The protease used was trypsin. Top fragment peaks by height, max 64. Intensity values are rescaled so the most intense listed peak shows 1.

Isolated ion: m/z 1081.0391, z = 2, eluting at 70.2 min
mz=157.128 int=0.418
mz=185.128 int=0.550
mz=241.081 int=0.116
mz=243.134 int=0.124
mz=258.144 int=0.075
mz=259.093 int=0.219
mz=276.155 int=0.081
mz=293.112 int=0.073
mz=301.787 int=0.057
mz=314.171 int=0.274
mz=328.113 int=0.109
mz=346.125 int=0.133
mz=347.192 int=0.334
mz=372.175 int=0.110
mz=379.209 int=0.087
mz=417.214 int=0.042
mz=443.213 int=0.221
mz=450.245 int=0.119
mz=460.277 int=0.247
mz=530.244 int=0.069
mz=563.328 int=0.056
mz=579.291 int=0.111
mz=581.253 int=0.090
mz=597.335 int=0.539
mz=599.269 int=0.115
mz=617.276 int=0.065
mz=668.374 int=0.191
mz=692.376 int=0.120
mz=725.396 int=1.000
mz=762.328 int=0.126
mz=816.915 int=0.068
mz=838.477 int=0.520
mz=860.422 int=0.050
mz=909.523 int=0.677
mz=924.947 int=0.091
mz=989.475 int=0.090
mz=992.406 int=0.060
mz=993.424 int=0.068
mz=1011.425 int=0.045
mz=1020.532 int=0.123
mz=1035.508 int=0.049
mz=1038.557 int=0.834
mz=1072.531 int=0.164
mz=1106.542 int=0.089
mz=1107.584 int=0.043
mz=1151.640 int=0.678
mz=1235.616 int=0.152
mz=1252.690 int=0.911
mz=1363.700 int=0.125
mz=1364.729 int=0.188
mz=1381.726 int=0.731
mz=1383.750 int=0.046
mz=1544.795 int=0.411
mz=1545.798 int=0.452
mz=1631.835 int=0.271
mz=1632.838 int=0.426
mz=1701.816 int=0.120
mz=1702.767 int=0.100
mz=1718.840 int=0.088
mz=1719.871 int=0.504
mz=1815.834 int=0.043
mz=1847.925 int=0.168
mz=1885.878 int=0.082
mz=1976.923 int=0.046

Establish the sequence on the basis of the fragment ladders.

Precursor record: m/z 1081.0391 | charge 2+ | neutral mass 2160.064 Da.

y-ion ladder, read starting at the C-terminus, from H2O plus a proton (19.018):
y2 276.155: +257.137 = a gap, perhaps E + K, or R + T
y3 347.192: +71.037 = A
y4 460.277: +113.085 = L/I
y5 597.335: +137.058 = H
y6 668.374: +71.039 = A
y7 725.396: +57.022 = G
y8 838.477: +113.081 = L/I
y9 909.523: +71.046 = A
y10 1038.557: +129.034 = E
y11 1151.640: +113.083 = L/I
y12 1252.690: +101.050 = T
y13 1381.726: +129.036 = E
y14 1544.795: +163.069 = Y
y15 1631.835: +87.040 = S
y17 1847.925: +216.090 = a gap, perhaps D + T, or E + S
Subtract the last y ion from the whole peptide (MH+): 313.15 = a gap of unknown composition

b series, N-terminal end first, starting from the mass of a proton (1.007):
b2 185.128: +184.121 = a gap, perhaps A + L/I
b3 314.171: +129.043 = E
b4 443.213: +129.042 = E
b5 530.244: +87.031 = S
b6 617.276: +87.032 = S

Reading, N- to C-terminus: <gap 184.121>EESSYETLEALGAHLA<gap 257.137> (unresolved stretches are given as masses). Mass does not tell L from I, so L stands for either.

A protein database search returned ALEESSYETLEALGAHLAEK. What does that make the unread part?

184.121: AL, 184.121 by calculation
257.137: EK, 257.138 by calculation
Peptide mass: 2160.059 Da (calculated).

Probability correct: 99%
Fragment annotation:
185.128	b2
241.081	internal EE-H2O
243.134	internal LE
258.144	y2-H2O
259.093	internal EE
276.155	y2
293.112	internal YE
314.171	b3
328.113	internal EES-H2O
346.125	internal EES
347.192	y3
372.175	internal LEE
379.209	internal LGAH
443.213	b4
460.277	y4
530.244	b5
597.335	y5
599.269	b6-H2O
617.276	b6
668.374	y6
725.396	y7
762.328	b7-H2O
838.477	y8
909.523	y9
1038.557	y10
1072.531	precursor-NH3²⁺
1151.640	y11
1252.690	y12
1381.726	y13
1544.795	y14
1545.798	y14 isotope
1631.835	y15
1632.838	y15 isotope
1701.816	b16
1718.840	y16
1847.925	y17
1976.923	y18